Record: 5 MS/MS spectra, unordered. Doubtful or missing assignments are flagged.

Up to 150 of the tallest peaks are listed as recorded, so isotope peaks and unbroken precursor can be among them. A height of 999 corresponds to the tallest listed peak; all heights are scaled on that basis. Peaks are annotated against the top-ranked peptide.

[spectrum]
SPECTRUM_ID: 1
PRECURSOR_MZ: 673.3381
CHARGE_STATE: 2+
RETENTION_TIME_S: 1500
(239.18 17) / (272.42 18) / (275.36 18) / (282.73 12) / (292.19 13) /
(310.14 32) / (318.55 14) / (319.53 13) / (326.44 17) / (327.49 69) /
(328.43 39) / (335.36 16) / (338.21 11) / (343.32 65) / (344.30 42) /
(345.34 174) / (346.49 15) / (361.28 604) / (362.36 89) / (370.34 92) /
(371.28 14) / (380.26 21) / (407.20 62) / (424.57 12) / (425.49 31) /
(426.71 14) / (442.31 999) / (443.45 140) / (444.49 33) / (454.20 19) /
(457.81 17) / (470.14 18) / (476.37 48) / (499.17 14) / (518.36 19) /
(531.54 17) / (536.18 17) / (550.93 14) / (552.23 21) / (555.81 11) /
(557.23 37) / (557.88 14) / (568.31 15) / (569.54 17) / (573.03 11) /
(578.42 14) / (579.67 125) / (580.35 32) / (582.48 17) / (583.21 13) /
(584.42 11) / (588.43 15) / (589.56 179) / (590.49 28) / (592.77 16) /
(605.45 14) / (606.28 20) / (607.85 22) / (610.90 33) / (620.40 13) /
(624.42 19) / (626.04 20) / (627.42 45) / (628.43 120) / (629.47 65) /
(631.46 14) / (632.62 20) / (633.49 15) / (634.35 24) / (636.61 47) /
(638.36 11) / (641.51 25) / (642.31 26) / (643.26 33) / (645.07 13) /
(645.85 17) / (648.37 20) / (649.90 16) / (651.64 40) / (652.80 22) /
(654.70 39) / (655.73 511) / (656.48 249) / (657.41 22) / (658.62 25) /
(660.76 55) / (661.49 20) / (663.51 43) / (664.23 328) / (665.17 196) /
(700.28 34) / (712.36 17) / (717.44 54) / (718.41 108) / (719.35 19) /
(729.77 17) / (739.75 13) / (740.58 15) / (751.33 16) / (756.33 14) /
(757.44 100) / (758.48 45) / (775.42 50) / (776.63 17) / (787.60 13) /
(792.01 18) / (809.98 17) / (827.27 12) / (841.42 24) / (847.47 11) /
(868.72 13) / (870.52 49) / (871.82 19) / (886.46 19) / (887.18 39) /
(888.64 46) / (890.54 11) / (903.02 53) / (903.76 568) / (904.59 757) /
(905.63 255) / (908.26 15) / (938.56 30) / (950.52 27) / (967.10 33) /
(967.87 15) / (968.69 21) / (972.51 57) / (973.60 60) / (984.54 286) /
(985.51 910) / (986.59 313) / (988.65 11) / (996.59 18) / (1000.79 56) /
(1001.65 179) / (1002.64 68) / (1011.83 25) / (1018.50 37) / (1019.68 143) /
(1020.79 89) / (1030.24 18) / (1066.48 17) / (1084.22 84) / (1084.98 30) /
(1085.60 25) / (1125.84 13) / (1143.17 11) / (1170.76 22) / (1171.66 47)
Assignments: 343.32 y3-18; 361.28 y3; 362.36 y3 13C; 442.31 b4; 443.45 b4 13C; 476.37 y4; 589.56 y5; 590.49 y5 13C; 628.43 b6; 629.47 b6 13C; 664.23 prec-18^2; 718.41 y6; 719.35 y6 13C; 757.44 b7; 758.48 b7 13C; 870.52 b8; 904.59 y8; 905.63 y8 13C; 985.51 b9; 986.59 b9 13C; 1019.68 y9; 1020.79 y9 13C; 1171.66 b11
First choice: GLRN[Deamidated]GEQ[Deamidated]LDVSR
P(correct): 0.99
PTMs: deamidation on N4 and deamidation on Q7 | Explained intensity: 51% | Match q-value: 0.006 | Neutral mass: 1344.662 Da

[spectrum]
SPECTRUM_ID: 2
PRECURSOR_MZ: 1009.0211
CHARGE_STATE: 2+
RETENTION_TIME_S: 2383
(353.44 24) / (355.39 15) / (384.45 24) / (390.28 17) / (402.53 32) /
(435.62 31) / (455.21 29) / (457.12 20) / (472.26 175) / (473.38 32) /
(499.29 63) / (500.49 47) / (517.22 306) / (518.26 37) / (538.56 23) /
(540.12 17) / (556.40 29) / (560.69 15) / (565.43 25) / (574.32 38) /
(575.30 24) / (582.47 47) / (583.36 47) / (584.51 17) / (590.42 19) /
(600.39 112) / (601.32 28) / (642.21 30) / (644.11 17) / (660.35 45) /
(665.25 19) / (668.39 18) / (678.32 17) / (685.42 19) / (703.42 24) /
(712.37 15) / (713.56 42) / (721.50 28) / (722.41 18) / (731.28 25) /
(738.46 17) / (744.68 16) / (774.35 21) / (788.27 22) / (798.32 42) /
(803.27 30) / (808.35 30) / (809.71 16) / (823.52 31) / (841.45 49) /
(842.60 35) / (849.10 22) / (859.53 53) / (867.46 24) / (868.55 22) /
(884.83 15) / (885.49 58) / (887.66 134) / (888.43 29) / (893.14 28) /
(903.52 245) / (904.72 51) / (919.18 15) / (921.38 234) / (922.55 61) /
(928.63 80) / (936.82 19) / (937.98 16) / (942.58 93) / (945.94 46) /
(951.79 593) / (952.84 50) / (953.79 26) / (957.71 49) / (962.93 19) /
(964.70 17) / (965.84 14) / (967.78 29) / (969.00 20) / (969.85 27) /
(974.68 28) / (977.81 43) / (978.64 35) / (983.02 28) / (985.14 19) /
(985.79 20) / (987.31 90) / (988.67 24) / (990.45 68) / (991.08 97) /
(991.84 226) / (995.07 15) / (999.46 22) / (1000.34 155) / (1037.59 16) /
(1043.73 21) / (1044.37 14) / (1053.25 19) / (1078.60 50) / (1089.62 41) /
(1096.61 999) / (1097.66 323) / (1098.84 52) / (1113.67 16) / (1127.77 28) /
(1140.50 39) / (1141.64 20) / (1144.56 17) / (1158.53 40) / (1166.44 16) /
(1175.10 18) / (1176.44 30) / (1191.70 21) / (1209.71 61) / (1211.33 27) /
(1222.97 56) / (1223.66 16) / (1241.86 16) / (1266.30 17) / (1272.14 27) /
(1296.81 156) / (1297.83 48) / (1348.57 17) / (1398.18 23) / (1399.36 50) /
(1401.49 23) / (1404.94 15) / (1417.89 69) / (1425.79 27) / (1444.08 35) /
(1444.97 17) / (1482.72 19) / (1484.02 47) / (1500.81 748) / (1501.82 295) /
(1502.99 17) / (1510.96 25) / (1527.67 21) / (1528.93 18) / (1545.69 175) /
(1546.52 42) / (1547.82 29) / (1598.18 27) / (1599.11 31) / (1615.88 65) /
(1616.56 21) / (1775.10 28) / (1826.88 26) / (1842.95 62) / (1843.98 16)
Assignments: 472.26 y4; 473.38 y4 13C; 499.29 b5-18; 517.22 b5; 518.26 b5 13C; 574.32 b6; 600.39 y5; 601.32 y5 13C; 808.35 b8; 823.52 y7-18; 841.45 y7; 887.66 y17^2; 903.52 b9-18; 904.72 b9-18 13C; 921.38 b9; 922.55 b9 13C; 928.63 y8; 942.58 y18-18^2; 951.79 y18^2; 990.45 a10; 1078.60 y10-18; 1089.62 b11; 1096.61 y10; 1097.66 y10 13C; 1158.53 b12-18; 1191.70 y11-18; 1209.71 y11; 1296.81 y12; 1297.83 y12 13C; 1425.79 y13-18; 1500.81 y14; 1501.82 y14 13C; 1527.67 b15-18; 1545.69 b15; 1546.52 b15 13C; 1615.88 y15; 1842.95 b18; 1843.98 b18 13C
First choice: DKGTN[Deamidated]GFSLPASQIQPTVR
P(correct): 0.99
PTMs: deamidation on N5 | Explained intensity: 62% | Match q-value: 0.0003 | Neutral mass: 2016.028 Da

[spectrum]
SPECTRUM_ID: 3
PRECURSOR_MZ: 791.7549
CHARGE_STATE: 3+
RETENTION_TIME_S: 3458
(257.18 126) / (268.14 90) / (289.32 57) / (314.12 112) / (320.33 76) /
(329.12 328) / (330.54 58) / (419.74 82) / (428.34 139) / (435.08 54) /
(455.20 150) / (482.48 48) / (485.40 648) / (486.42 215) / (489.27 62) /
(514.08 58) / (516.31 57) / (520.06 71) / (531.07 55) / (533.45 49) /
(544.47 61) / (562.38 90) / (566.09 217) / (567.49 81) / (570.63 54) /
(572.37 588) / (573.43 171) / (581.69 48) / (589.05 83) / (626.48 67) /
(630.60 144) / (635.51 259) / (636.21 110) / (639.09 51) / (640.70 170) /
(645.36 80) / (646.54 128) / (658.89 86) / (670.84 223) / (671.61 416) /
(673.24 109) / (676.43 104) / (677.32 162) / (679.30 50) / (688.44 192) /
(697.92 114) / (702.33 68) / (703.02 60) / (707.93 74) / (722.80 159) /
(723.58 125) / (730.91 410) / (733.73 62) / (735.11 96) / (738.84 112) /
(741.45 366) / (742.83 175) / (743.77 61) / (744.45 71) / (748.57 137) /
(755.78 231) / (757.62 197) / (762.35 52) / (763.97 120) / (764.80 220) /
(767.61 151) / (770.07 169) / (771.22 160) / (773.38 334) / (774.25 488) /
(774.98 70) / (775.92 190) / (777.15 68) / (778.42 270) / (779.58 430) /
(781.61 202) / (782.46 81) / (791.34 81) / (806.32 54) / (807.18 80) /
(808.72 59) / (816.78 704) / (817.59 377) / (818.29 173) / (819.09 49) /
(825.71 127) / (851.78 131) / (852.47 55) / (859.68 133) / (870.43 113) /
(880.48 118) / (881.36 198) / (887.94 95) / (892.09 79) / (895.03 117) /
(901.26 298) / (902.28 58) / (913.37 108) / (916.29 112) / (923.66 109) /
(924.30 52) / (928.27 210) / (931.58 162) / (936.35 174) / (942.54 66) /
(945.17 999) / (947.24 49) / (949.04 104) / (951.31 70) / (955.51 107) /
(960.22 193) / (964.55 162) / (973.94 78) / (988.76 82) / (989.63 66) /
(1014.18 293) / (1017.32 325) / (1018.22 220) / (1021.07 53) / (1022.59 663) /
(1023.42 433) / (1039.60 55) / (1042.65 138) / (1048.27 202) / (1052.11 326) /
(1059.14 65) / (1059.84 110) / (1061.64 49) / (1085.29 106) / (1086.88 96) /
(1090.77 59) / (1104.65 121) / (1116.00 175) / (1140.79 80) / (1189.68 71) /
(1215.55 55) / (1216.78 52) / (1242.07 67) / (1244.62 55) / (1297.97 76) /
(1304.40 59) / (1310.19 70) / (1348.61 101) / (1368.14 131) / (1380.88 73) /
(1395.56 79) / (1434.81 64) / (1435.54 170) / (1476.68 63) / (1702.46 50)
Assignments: 329.12 y3; 428.34 y4; 455.20 b4; 485.40 y5; 486.42 y5 13C; 572.37 y6; 573.43 y6 13C; 635.51 y12^2; 671.61 y7; 741.45 b8; 778.42 b15^2; 816.78 y15^2; 818.29 y8; 870.43 b9-18; 881.36 y17^2; 931.58 y9; 945.17 b18^2; 960.22 y19^2; 964.55 b19-18^2; 1014.18 b20-18^2; 1042.65 b21-18^2; 1104.65 b11
First choice: EVLLSAGAFQ[Deamidated]SPQLLM[Oxidation]VSGVGPR
P(correct): 0.45
Lower-ranked matches: EVILSAGAFQ[Deamidated]SPQLLM[Oxidation]VSGVGPR (0.45)
The I/L forms fit the peaks equally well.
Neutral mass: 2372.243 Da

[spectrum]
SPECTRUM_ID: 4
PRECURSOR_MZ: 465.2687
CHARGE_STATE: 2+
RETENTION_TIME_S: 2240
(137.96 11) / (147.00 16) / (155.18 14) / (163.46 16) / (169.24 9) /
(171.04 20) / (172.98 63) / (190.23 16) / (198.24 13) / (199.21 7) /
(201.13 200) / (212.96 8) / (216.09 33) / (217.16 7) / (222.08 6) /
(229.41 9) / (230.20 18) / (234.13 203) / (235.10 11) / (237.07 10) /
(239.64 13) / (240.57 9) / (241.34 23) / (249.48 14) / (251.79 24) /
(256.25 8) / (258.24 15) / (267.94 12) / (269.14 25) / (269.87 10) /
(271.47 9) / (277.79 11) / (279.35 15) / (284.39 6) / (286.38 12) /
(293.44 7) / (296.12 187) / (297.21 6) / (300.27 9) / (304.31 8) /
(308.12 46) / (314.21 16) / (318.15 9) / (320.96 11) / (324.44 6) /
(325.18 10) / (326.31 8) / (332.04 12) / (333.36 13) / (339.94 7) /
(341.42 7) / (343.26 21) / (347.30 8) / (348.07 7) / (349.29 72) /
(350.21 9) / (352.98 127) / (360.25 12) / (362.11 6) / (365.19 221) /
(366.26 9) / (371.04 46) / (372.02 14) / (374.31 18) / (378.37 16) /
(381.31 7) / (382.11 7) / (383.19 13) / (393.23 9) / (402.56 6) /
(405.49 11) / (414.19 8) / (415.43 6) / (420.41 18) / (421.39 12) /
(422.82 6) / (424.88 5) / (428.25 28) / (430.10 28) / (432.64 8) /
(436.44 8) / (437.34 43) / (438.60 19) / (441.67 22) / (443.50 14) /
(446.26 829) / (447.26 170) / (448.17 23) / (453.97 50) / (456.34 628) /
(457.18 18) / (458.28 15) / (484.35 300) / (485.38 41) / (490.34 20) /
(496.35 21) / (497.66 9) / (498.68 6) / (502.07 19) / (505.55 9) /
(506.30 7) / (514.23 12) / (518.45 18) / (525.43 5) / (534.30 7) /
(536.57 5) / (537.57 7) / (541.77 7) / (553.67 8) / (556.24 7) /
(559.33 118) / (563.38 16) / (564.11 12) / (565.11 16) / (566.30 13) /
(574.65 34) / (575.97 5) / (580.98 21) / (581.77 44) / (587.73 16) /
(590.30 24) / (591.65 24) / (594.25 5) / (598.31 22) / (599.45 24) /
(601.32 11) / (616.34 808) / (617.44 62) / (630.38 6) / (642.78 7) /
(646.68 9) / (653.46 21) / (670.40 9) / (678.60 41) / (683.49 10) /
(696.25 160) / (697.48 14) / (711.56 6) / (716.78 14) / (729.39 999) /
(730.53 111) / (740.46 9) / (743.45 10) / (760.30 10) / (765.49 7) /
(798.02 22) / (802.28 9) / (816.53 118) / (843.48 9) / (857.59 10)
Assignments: 201.13 b2; 216.09 y2-18; 234.13 y2; 296.12 b3-18; 343.26 a4; 349.29 y3; 350.21 y3 13C; 365.19 y7^2; 428.25 y4-18; 446.26 y4; 447.26 y4 13C; 456.34 prec-18^2; 484.35 b5; 485.38 b5 13C; 559.33 y5; 598.31 y6-18; 616.34 y6; 617.44 y6 13C; 729.39 y7; 730.53 y7 13C; 816.53 y8
First choice: LSLGLPN[Deamidated]SK
P(correct): 0.99
PTMs: deamidation on N7 | Explained intensity: 71% | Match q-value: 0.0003 | Neutral mass: 928.523 Da

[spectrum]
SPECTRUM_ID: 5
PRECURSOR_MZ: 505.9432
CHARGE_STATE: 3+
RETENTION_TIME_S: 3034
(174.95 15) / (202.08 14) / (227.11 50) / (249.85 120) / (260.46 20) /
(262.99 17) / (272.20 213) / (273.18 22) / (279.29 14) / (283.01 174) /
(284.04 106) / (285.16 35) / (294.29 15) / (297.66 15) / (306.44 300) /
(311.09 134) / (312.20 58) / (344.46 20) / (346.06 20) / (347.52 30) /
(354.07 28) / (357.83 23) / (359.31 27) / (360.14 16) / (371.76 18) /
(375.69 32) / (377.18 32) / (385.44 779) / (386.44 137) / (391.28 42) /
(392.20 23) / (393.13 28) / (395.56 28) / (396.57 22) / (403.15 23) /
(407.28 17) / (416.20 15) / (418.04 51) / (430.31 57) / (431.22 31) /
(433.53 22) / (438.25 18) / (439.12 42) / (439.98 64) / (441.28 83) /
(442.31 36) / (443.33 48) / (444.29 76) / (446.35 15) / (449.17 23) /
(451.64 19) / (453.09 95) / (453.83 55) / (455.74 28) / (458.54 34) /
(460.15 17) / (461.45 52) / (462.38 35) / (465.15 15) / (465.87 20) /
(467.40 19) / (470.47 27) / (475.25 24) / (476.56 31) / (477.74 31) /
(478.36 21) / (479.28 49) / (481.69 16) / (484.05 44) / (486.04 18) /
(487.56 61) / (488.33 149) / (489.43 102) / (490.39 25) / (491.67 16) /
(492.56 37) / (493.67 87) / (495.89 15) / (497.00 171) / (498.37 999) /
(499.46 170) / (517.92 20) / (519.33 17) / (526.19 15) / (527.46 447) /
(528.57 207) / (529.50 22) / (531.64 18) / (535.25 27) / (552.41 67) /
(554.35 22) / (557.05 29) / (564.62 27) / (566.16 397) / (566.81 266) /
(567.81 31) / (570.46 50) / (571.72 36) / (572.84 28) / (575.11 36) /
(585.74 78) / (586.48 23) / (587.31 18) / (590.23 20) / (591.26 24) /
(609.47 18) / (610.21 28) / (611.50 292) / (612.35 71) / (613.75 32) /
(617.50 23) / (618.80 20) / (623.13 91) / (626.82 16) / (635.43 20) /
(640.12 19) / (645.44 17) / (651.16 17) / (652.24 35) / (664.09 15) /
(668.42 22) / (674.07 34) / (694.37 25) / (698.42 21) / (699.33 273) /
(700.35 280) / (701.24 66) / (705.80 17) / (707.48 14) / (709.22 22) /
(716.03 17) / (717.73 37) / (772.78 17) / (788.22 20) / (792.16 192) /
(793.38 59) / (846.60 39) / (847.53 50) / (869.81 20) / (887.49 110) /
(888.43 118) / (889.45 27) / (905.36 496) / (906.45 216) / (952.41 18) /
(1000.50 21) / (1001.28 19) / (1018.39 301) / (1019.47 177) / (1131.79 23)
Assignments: 249.85 y4^2; 272.20 y2; 306.44 y5^2; 385.44 y3; 386.44 y3 13C; 453.09 b9^2; 498.37 y4; 499.46 y4 13C; 566.16 b11^2; 611.50 y5; 612.35 y5 13C; 623.13 b12^2; 700.35 y13-17^2 or y13-18^2; 792.16 b8; 887.49 b9-18; 888.43 b9-17; 889.45 b9-17 13C; 905.36 b9; 906.45 b9 13C; 1018.39 b10; 1019.47 b10 13C
First choice: VADNGYDGLLIIPR
P(correct): 0.99
PTMs: none | Explained intensity: 50% | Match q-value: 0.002 | Neutral mass: 1514.808 Da

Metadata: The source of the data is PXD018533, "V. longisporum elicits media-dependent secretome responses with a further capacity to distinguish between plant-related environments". Organism: Verticillium longisporum. Sample details: strain: Vl43; material: culture supernatant (exoproteome); medium: simulated xylem medium; time: 4 days in test medium after 4 days pre-culture. Digestion of the proteins employed trypsin. Run on LTQ Orbitrap Velos, fragmented with CID. Expect fragment mass errors of up to 0.5 m/z.